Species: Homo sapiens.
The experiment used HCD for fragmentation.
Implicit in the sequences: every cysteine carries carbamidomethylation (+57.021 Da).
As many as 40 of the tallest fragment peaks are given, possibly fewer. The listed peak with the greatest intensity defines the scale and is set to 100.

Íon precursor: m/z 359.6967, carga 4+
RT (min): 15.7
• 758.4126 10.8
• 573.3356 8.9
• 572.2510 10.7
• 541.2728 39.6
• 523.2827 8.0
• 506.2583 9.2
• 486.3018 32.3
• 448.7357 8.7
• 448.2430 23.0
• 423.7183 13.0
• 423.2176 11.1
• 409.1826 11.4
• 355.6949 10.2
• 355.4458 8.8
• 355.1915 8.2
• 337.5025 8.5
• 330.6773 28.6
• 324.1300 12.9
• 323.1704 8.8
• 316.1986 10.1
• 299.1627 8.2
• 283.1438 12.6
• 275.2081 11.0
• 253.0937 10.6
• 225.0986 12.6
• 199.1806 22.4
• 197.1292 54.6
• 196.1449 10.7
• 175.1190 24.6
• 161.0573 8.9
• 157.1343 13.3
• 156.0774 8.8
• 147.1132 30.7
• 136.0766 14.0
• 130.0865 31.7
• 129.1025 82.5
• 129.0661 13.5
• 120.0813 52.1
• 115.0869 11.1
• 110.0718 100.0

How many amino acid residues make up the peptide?
It has 13 residues.

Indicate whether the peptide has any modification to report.
Modifications to report: none.

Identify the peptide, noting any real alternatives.
  QLLADHANSPNKK, 99%

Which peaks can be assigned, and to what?
147.1132 y1+
275.2081 y2+
486.3018 y4+
573.3356 y5+
758.4126 y7+
448.2430 y8++
299.1627 y8+++
337.5025 y9+++
541.2728 y10++
129.1025 y1-H2O+
130.0865 y1-NH3+
523.2827 b5-H2O+
330.6773 b6-H2O++
423.2176 b8-H2O++
355.1915 precursor-H2O++++
355.4458 precursor-NH3++++
225.0986 int DH-CO
253.0937 int DH
324.1300 int ADH
110.0718 imm H
355.6949 precursor-NH3++++ isotope

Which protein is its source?
Trifunctional enzyme subunit alpha, mitochondrial (HADHA, P40939), residues 748 to 760.

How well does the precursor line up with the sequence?
m/z (calc) = 359.6968; error = -0.2 ppm.